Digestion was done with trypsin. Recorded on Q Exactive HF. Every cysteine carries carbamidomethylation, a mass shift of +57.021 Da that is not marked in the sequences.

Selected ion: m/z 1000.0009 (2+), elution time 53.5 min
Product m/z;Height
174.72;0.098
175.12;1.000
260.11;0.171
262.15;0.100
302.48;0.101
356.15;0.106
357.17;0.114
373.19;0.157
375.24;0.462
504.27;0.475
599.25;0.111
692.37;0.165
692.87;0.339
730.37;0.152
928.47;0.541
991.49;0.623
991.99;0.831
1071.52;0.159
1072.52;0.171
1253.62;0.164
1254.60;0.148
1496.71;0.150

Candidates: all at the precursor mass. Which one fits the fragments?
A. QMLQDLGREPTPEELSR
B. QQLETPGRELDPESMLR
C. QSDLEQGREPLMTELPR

A, sequence QMLQDLGREPTPEELSR. Series b and y, matched ions: 10 for A, 1 for B and 2 for C.

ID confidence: confident, 99%
Peak annotations: 175.12 y1, 262.15 y2, 375.24 y3, 504.27 y4, 730.37 y6, 928.47 y8, 692.37 y12 2+, 260.11 b2, 373.19 b3, 1071.52 b9, 1253.62 y11-NH3, 599.25 b5-NH3, 991.49 precursor-NH3 2+, 357.17 internal LQD, 991.99 precursor-NH3 2+ M+1, 1072.52 b9 M+1